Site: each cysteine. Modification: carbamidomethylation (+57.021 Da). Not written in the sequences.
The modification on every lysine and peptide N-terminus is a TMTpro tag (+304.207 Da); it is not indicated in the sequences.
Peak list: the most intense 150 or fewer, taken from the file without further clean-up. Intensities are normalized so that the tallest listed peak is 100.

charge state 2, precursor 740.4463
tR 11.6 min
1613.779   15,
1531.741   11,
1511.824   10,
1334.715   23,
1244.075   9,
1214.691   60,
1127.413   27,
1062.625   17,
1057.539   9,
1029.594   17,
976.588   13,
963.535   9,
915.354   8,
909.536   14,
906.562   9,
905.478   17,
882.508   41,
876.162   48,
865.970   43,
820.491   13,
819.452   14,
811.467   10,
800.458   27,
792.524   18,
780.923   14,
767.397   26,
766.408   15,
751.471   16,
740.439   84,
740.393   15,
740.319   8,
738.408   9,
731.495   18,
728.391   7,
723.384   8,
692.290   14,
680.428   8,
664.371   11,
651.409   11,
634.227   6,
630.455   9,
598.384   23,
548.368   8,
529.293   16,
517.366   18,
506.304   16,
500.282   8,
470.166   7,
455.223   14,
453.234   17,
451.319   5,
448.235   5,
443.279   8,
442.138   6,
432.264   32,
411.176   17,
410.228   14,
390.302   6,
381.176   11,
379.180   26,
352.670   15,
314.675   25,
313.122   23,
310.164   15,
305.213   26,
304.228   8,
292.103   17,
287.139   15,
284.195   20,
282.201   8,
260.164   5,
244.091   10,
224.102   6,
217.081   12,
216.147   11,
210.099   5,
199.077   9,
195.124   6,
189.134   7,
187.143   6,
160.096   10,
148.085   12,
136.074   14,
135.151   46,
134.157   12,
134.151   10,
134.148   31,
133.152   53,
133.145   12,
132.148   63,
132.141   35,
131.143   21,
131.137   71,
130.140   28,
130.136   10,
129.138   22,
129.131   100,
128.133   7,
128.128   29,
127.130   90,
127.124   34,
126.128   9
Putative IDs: unidentified
Precursor neutral mass: 1478.878 Da

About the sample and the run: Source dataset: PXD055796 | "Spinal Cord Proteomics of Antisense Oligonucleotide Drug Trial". The sample material stems from Homo sapiens. Experimental condition: run type: fraction series; material: spinal cord tissue; extract: high-pH reversed-phase peptide fraction; fraction: 57. Digest: trypsin. Fragmentation was carried out by HCD, with Orbitrap Astral as the instrument.